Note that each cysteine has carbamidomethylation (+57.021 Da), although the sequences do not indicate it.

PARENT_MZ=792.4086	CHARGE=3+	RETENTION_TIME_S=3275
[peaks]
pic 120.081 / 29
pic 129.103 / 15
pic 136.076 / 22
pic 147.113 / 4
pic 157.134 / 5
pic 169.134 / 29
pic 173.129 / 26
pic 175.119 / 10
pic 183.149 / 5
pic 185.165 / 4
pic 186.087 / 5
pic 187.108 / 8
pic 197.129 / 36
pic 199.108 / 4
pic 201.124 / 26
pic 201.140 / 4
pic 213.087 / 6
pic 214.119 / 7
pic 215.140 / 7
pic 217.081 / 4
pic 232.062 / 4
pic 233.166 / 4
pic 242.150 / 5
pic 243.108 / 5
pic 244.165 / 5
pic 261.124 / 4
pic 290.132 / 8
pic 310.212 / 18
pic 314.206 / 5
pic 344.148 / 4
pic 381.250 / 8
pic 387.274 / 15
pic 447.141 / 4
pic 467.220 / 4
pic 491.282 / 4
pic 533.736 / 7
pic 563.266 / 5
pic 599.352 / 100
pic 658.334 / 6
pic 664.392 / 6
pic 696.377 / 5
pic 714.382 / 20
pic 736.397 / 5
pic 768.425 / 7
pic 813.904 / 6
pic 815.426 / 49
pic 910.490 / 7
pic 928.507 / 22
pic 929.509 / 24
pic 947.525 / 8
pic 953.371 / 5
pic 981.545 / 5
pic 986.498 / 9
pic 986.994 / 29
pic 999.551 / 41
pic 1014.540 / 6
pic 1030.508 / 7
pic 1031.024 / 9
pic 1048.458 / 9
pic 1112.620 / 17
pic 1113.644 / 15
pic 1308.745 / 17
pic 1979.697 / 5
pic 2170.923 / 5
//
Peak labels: 175.119 y1; 387.274 y3; 599.352 y5; 714.382 y6; 815.426 y7; 928.507 y8; 999.551 y9; 1112.620 y10; 1308.745 y12; 953.371 b8; 696.377 y6-H2O; 910.490 y8-H2O; 981.545 y9-H2O; 1048.458 b9-H2O; 290.132 a2; 169.134 internal PV-CO; 186.087 internal GQ; 197.129 internal PV; 213.087 internal DP; 215.140 internal IT; 217.081 internal TD; 242.150 internal QL; 310.212 internal LPV; 381.250 internal PVLA; 136.076 imm. Y; 929.509 y8 M+1
Hits:
  MWGTYEGQLPVLAITDPDVIR with an M+1 precursor | 90%
PTMs: none
Molecular formula: C108H168N26O32S
Calculated mass: 2373.2039 Da
Bond coverage: 10 of 20
Protein's organism: Homo sapiens

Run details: Source organism: Homo sapiens. Protease used: trypsin. The peptide ions were fragmented by HCD.